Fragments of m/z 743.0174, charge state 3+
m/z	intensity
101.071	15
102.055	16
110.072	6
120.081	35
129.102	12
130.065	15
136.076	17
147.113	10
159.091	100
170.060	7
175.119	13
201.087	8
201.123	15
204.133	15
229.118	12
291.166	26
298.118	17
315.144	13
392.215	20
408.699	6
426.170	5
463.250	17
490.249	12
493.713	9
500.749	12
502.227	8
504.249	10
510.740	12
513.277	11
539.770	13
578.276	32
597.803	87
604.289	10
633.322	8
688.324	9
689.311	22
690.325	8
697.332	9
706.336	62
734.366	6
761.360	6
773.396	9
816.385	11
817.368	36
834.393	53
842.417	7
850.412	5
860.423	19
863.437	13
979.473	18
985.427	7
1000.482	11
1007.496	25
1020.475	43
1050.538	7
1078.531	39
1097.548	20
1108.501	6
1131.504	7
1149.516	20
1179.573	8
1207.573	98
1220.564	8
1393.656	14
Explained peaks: 147.113 -> y1, 204.133 -> y2, 291.166 -> y3, 392.215 -> y4, 463.250 -> y5, 578.276 -> y6, 706.336 -> y7, 834.393 -> y8, 1020.475 -> y9, 510.740 -> y9++, 1149.516 -> y10, 1220.564 -> y11, 229.118 -> b2, 513.277 -> b4, 773.396 -> b6, 860.423 -> b7, 1007.496 -> b8, 504.249 -> b8++, 1078.531 -> b9, 539.770 -> b9++, 1207.573 -> b10, 604.289 -> b10++, 1393.656 -> b11, 697.332 -> b11++, 761.360 -> b12++, 129.102 -> y1-H2O, 688.324 -> y7-H2O, 689.311 -> y7-NH3, 816.385 -> y8-H2O, 817.368 -> y8-NH3, 408.699 -> y8-H2O++, 502.227 -> y9-NH3++, 1131.504 -> y10-H2O, 842.417 -> b7-H2O, 201.123 -> a2, 1050.538 -> a9, 1179.573 -> a10, 201.087 -> AE internal, 315.144 -> WQ internal, 101.071 -> imm Q, 102.055 -> imm E, 120.081 -> imm F, 136.076 -> imm Y, 159.091 -> imm W
Best candidate: VEQRPYSFAEWQQDATSGK, secure
PTMs: none | Elemental formula: C98H143N27O33 | Matched intensity: 77% | Bond coverage: 15 of 18 | Neutral mass: 2226.030 Da

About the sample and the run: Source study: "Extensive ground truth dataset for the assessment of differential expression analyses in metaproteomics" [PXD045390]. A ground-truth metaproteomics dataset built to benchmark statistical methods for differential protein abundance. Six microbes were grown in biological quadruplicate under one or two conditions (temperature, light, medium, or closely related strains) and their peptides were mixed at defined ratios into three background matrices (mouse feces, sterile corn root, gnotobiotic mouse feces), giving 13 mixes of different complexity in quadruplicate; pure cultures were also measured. Proteins were cut into peptides with trypsin. MS2 spectra: HCD, acquired on Orbitrap Exploris 480.